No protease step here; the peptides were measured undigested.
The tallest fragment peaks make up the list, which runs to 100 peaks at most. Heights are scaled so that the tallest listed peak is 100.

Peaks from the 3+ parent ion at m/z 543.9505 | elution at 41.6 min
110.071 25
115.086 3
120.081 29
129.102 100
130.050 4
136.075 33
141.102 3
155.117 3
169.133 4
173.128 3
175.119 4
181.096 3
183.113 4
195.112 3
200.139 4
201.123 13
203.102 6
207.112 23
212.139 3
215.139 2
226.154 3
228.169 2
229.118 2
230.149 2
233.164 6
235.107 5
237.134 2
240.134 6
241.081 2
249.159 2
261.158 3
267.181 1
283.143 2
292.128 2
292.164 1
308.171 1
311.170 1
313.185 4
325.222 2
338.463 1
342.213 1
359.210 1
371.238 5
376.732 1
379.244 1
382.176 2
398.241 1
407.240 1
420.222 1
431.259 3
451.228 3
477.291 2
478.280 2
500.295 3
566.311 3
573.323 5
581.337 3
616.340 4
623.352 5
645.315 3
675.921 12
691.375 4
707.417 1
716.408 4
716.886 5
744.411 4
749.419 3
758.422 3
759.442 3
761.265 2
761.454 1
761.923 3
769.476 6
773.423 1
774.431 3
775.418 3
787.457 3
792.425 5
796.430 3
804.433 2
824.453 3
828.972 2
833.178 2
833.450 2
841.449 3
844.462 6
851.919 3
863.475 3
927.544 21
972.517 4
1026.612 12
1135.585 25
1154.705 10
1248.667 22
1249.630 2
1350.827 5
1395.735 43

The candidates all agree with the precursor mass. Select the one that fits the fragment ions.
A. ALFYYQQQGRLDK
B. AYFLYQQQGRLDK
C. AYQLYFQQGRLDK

B
How many b and y ions does each candidate match? 4 for A, 8 for B and 4 for C.

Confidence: 99%
Ion assignments:
y1-H2O	129.102
y11	1395.735
immonium Y	136.075
immonium F	120.081
y9	1135.585
a2	207.112
y10	1248.667
y7	844.462
b2	235.107
y8	972.517
y6	716.408
b3	382.176